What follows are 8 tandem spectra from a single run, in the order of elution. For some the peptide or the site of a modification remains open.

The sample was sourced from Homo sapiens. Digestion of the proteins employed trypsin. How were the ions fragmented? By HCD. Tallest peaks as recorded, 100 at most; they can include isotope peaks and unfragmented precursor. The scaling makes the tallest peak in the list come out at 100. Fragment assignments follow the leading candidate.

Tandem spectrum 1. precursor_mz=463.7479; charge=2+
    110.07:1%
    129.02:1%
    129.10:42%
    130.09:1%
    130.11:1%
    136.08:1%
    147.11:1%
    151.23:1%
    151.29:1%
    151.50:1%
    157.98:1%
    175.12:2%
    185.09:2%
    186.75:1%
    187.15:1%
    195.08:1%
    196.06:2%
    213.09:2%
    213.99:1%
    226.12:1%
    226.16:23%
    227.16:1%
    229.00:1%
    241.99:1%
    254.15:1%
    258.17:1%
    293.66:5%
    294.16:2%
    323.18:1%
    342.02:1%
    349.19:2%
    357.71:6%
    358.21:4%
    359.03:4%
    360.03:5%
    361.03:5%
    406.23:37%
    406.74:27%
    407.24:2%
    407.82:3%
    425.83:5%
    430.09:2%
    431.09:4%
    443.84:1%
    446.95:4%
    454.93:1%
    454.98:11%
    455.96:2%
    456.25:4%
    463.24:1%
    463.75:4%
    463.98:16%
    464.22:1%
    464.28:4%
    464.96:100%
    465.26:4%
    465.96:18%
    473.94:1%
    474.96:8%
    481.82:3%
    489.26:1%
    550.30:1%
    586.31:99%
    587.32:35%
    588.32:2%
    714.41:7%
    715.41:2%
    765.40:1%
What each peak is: 175.12: y1 +R, 489.26: y3 +QW, 586.31: y4 +P, 293.66: y4^2, 714.41: y5 +K, 357.71: y5^2, 406.23: y6^2 +P, 213.09: b2 +DP, 349.19: y5-NH3^2, 195.08: b2-H2O, 323.18: b3-H2O, 185.09: a2, 463.75: parent^2, 226.12: internal PQ, 226.16: internal PK, 227.16: internal PK iso1, 294.16: y4^2 iso1, 358.21: y5^2 iso1, 406.74: y6^2 iso1, 407.24: y6^2 iso2, 587.32: y4 iso1, 588.32: y4 iso2, 715.41: y5 iso1
Peptide call: DPKPQWR, 99%

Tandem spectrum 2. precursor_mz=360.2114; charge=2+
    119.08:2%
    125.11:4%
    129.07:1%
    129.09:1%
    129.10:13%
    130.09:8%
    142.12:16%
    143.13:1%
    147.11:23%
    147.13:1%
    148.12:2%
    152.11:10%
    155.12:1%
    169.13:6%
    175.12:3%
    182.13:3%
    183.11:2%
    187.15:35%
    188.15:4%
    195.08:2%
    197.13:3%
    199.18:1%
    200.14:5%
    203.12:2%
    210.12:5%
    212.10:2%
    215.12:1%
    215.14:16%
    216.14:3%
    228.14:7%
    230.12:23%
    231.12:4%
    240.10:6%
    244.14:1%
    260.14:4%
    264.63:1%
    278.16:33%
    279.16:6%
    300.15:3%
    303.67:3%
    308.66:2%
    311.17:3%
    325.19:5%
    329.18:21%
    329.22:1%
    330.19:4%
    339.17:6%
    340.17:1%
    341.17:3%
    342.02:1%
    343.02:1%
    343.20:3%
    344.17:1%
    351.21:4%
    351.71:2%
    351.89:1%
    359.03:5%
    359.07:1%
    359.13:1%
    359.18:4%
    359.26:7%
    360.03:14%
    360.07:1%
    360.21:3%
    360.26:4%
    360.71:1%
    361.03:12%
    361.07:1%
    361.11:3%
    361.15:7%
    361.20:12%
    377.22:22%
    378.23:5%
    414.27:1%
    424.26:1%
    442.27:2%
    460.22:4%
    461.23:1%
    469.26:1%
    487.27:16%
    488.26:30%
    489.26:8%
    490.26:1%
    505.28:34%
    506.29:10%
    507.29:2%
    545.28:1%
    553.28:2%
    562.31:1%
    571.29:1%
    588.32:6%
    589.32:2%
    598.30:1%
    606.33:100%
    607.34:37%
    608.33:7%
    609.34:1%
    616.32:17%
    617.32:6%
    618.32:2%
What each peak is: 147.11: y1 +K, 278.16: y2 +M, 377.22: y3 +V, 505.28: y4 +Q, 606.33: y5 +T, 303.67: y5^2, 215.14: b2 +LT, 343.20: b3 +Q, 442.27: b4 +V, 129.10: y1-H2O, 130.09: y1-NH3, 260.14: y2-H2O, 487.27: y4-H2O, 488.26: y4-NH3, 588.32: y5-H2O, 197.13: b2-H2O, 325.19: b3-H2O, 424.26: b4-H2O, 187.15: a2, 414.27: a4, 351.21: parent-H2O^2, 360.21: parent^2, 200.14: internal QV-CO, 203.12: internal VM-CO, 212.10: internal TQ-H2O, 228.14: internal QV, 230.12: internal TQ, 231.12: internal VM, 311.17: internal TQV-H2O, 329.18: internal TQV, 359.18: internal QVM, 460.22: internal TQVM, 148.12: y1 iso1, 188.15: a2 iso1, 216.14: b2 iso1, 279.16: y2 iso1, 330.19: internal TQV iso1, 351.71: parent-H2O^2 iso1, 360.71: parent^2 iso1, 378.23: y3 iso1, 461.23: internal TQVM iso1, 489.26: y4-NH3 iso1, 506.29: y4 iso1, 507.29: y4 iso2, 607.34: y5 iso1, 608.33: y5 iso2, 609.34: y5 iso3
Peptide call: LTQVMK, 99%

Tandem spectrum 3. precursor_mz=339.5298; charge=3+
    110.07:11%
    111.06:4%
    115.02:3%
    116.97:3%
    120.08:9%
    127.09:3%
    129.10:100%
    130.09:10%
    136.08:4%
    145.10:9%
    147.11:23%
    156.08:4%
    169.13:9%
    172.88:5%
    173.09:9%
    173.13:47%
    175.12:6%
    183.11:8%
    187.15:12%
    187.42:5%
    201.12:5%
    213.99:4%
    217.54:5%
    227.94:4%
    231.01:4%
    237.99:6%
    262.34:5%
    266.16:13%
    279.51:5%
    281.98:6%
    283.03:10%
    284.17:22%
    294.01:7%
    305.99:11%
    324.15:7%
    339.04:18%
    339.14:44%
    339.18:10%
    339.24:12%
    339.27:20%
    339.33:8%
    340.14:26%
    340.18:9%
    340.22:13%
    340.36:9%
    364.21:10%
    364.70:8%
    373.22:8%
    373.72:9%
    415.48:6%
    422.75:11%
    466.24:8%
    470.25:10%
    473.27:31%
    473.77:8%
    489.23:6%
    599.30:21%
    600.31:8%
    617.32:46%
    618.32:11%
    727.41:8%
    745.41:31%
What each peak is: 147.11: y1 +K, 284.17: y2 +H, 470.25: y3 +W, 617.32: y4 +F, 745.41: y5 +K, 373.22: y5^2, 422.75: y6^2 +V, 473.27: y7^2 +T, 173.09: b2 +AT, 129.10: y1-H2O, 130.09: y1-NH3, 266.16: y2-H2O, 364.70: y5-NH3^2, 145.10: a2, 110.07: H immonium, 120.08: F immonium, 473.77: y7^2 iso1, 618.32: y4 iso1
Peptide call: ATVKFWHK, 99%

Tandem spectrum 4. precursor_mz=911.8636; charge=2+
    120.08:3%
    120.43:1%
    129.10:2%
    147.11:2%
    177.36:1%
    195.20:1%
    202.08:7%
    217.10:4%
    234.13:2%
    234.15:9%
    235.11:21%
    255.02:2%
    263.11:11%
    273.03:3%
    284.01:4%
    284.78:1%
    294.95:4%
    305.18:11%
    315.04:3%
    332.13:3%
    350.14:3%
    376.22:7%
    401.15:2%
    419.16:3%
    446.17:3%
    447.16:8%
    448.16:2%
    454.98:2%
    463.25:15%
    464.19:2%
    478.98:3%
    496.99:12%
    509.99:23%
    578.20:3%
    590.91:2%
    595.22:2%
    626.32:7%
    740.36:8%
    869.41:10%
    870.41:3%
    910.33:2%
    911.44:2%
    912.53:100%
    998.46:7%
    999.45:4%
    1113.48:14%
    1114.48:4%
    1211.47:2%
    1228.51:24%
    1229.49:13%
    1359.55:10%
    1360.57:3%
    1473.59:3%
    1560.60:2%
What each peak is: 147.11: y1 +K, 234.15: y2 +S, 305.18: y3 +A, 376.22: y4 +A, 463.25: y5 +S, 626.32: y6 +Y, 740.36: y7 +N, 869.41: y8 +E, 998.46: y9 +E, 1113.48: y10 +D, 1228.51: y11 +D, 1359.55: y12 +M, 1473.59: y13 +N, 263.11: b2 +N[Deamidated]F, 350.14: b3 +S, 464.19: b4 +N, 595.22: b5 +M, 129.10: y1-H2O, 1211.47: y11-NH3, 332.13: b3-H2O, 446.17: b4-H2O, 447.16: b4-NH3, 578.20: b5-NH3, 235.11: a2, 202.08: internal SN, 120.08: F immonium, 448.16: b4-NH3 iso1, 870.41: y8 iso1, 1114.48: y10 iso1
Peptide call: N[Deamidated]FSNMDDEENYSAASK, 99%

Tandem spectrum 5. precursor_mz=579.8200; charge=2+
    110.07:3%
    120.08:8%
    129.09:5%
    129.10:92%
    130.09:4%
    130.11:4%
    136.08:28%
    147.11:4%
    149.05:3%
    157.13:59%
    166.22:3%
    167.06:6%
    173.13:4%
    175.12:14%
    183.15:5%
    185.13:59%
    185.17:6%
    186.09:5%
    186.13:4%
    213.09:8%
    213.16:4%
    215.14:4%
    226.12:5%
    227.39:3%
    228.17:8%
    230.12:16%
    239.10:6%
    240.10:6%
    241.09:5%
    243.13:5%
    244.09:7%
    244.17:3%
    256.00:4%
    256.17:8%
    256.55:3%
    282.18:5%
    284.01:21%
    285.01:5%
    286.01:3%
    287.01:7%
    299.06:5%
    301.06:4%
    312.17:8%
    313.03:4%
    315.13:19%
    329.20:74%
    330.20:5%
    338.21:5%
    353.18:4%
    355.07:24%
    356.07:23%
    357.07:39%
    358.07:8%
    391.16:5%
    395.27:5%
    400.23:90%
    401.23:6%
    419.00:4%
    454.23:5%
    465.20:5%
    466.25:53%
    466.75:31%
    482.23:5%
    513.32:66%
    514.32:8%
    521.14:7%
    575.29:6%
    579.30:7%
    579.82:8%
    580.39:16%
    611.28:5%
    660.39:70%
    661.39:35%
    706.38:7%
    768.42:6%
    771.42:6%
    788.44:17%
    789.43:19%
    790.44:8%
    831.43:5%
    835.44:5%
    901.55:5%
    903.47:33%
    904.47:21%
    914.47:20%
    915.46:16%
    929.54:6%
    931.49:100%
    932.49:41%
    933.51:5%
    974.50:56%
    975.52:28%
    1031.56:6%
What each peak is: 175.12: y1 +R, 329.20: y3 +PG, 400.23: y4 +A, 513.32: y5 +L, 660.39: y6 +F, 789.43: y7 +Q[Deamidated], 903.47: y8 +N, 974.50: y9 +A, 185.13: b2 +AL, 256.17: b3 +A, 312.17: y3-NH3, 353.18: b4-NH3, 482.23: b5-NH3, 157.13: a2, 228.17: a3, 579.82: parent^2, 186.09: internal AN, 226.12: internal APG, 244.09: internal NQ[Deamidated], 282.18: internal LAP, 315.13: internal ANQ[Deamidated], 391.16: internal NQ[Deamidated]F, 120.08: F immonium, 186.13: b2 iso1, 330.20: y3 iso1, 401.23: y4 iso1, 514.32: y5 iso1, 661.39: y6 iso1, 790.44: y7 iso1, 904.47: y8 iso1
Peptide call: ALANQ[Deamidated]FLAPGR, 55% / ALAN[Deamidated]QFLAPGR, 45%
These differ only in where the modification sits.

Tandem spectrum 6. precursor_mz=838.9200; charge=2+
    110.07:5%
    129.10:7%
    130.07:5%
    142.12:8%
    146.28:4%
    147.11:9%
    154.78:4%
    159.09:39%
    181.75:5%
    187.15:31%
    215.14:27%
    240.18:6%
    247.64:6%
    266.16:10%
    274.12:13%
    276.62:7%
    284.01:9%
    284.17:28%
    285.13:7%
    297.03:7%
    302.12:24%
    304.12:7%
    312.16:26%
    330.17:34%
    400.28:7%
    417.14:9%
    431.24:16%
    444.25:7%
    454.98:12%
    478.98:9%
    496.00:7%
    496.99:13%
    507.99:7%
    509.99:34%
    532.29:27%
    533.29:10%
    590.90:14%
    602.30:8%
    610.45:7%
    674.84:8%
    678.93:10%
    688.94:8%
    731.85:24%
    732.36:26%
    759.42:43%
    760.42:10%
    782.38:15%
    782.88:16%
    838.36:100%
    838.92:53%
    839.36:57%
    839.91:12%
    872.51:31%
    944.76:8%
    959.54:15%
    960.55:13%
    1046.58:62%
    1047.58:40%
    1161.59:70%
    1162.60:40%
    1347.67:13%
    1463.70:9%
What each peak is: 147.11: y1 +K, 284.17: y2 +H, 431.24: y3 +F, 532.29: y4 +T, 759.42: y6 +NL, 872.51: y7 +I, 959.54: y8 +S, 1046.58: y9 +S, 1161.59: y10 +D, 1347.67: y11 +W, 731.85: y12^2 +D, 782.38: y13^2 +T, 215.14: b2 +IT, 330.17: b3 +D, 129.10: y1-H2O, 266.16: y2-H2O, 312.16: b3-H2O, 187.15: a2, 838.92: parent^2, 274.12: internal DW-CO, 285.13: internal FH, 302.12: internal DW, 417.14: internal DWD, 110.07: H immonium, 159.09: W immonium, 732.36: y12^2 iso1, 760.42: y6 iso1, 782.88: y13^2 iso1, 960.55: y8 iso1, 1047.58: y9 iso1, 1162.60: y10 iso1
Peptide call: ITDWDSSINLTFHK, 99%

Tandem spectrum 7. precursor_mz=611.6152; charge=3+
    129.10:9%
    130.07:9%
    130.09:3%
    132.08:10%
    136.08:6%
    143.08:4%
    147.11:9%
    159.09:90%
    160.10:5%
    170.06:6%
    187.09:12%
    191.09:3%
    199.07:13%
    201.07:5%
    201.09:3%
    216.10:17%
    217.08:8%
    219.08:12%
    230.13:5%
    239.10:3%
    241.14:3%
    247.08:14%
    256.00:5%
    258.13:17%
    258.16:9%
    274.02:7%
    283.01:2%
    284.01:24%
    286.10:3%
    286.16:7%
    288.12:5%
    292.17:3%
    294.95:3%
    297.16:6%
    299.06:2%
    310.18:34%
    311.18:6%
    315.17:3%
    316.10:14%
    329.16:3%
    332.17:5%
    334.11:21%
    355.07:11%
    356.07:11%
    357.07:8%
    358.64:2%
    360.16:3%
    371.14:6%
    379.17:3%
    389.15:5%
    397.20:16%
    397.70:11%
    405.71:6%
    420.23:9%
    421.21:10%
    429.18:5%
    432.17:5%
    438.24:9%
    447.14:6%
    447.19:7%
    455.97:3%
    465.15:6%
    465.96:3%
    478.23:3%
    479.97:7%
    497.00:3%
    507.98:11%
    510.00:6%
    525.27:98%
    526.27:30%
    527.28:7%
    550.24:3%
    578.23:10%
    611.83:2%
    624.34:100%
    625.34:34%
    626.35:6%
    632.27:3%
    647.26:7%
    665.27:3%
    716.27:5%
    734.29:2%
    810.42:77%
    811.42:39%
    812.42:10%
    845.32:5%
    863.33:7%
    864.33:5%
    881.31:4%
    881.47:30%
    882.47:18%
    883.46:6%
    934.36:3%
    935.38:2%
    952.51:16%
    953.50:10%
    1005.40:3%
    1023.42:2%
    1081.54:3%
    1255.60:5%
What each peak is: 147.11: y1 +K, 310.18: y2 +Y, 438.24: y3 +Q, 525.27: y4 +S, 624.34: y5 +V, 810.42: y6 +W, 405.71: y6^2, 1081.54: y9 +EAA, 1255.60: y11 +SS, 247.08: b2 +MD, 334.11: b3 +S, 465.15: b4 +M, 578.23: b5 +L, 665.27: b6 +S, 1023.42: b10, 129.10: y1-H2O, 130.09: y1-NH3, 292.17: y2-H2O, 420.23: y3-H2O, 421.21: y3-NH3, 397.20: y6-NH3^2, 316.10: b3-H2O, 447.14: b4-H2O, 647.26: b6-H2O, 734.29: b7-H2O, 863.33: b8-H2O, 934.36: b9-H2O, 1005.40: b10-H2O, 219.08: a2, 550.24: a5, 143.08: internal AA, 199.07: internal SE-H2O, 201.09: internal EA, 216.10: internal SQ, 217.08: internal SE, 230.13: internal AW-CO, 258.13: internal AW, 258.16: internal WV-CO, 286.16: internal WV, 288.12: internal SEA, 297.16: internal VSQ-H2O, 315.17: internal VSQ, 329.16: internal AAW, 332.17: internal SML, 379.17: internal SQY, 447.19: internal DSML, 478.23: internal VSQY, 136.08: Y immonium, 159.09: W immonium, 160.10: W immonium iso1, 311.18: y2 iso1, 397.70: y6-NH3^2 iso1, 526.27: y4 iso1, 527.28: y4 iso2, 625.34: y5 iso1, 626.35: y5 iso2, 811.42: y6 iso1, 812.42: y6 iso2
Peptide call: MDSMLSSEAAWVSQYK, 99%

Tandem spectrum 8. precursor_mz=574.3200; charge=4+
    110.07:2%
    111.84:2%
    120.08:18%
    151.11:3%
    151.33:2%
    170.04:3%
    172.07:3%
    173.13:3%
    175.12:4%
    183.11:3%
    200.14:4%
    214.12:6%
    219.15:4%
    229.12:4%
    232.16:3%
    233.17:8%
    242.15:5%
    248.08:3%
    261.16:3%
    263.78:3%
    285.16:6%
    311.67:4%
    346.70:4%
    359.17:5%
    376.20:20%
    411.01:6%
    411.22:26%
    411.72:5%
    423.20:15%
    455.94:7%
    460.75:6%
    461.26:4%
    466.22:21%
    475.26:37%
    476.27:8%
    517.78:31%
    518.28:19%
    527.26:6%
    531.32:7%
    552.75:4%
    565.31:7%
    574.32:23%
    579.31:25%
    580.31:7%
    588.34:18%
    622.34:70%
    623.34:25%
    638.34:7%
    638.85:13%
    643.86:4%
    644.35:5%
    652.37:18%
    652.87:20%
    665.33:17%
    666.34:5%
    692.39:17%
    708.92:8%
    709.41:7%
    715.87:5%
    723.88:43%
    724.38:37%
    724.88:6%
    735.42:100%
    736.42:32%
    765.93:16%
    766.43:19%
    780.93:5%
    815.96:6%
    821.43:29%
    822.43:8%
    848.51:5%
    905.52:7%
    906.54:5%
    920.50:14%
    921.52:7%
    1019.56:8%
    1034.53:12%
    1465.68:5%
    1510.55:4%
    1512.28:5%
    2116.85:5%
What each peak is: 175.12: y1 +R, 376.20: y3 +NS, 475.26: y4 +V, 622.34: y5 +F, 311.67: y5^2, 735.42: y6 +L, 848.51: y7 +I, 905.52: y8 +G, 1019.56: y9 +N, 466.22: b4, 579.31: b5 +L, 692.39: b6 +L, 346.70: b6^2, 821.43: b7 +E, 411.22: b7^2, 920.50: b8 +V, 460.75: b8^2, 1034.53: b9 +N, 517.78: b9^2, 638.34: b11^2 +LQ, 723.88: b13^2 +NG, 359.17: y3-NH3, 565.31: b10-H2O^2, 574.32: parent^4, 172.07: internal NG, 214.12: internal VN, 229.12: internal DL, 233.17: internal LF-CO, 242.15: internal LQ, 261.16: internal LF, 285.16: internal NGI, 423.20: internal HGDL, 110.07: H immonium, 120.08: F immonium, 411.72: b7^2 iso1, 461.26: b8^2 iso1, 476.27: y4 iso1, 518.28: b9^2 iso1, 580.31: b5 iso1, 623.34: y5 iso1, 724.38: b13^2 iso1, 724.88: b13^2 iso2, 736.42: y6 iso1, 822.43: b7 iso1
Peptide call: RHGDLLEVNLQNGILFVNSR, 99%